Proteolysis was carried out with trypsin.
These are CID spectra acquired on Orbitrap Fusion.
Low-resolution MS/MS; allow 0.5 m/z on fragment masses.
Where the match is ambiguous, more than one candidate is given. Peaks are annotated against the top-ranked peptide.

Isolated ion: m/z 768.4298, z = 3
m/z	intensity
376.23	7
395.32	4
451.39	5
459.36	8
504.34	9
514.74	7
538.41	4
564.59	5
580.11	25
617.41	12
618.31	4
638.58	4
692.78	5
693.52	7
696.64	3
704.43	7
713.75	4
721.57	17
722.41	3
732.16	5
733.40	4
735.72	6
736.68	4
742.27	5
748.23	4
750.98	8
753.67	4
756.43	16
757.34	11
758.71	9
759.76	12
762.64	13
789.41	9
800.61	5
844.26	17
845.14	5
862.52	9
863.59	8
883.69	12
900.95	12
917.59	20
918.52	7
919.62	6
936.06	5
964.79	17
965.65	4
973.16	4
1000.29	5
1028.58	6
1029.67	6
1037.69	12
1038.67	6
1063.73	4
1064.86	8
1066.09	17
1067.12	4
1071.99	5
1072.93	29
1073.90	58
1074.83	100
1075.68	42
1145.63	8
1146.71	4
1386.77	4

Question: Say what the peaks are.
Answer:
- 376.23: b1
- 395.32: y4++
- 451.39: y1
- 459.36: y6++
- 504.34: b3
- 538.41: y2
- 580.11: y8++
- 617.41: b4
- 618.31: b4 isotope
- 704.43: b5
- 721.57: y11++
- 762.64: precursor-H2O+++
- 789.41: y4
- 800.61: y13++
- 844.26: y14++
- 862.52: b7
- 883.69: b16++
- 900.95: y15++
- 917.59: y6
- 918.52: y6 isotope
- 936.06: y16++
- 964.79: y17++
- 1028.58: y7-NH3
- 1145.63: b10
- 1146.71: b10 isotope
- 1386.77: b12

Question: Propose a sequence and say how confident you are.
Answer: (+304.21)-AGAISASGPELQGAGH(+57.02)SK(+304.21), probability 90%

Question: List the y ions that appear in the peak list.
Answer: y1, y2, y4, y6, y8, y11, y13, y14, y15, y16 and y17.

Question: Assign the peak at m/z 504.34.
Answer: m/z 504.34: b3, the first 3 residues (AGA), charge 1+.

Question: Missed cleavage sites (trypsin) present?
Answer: None were missed.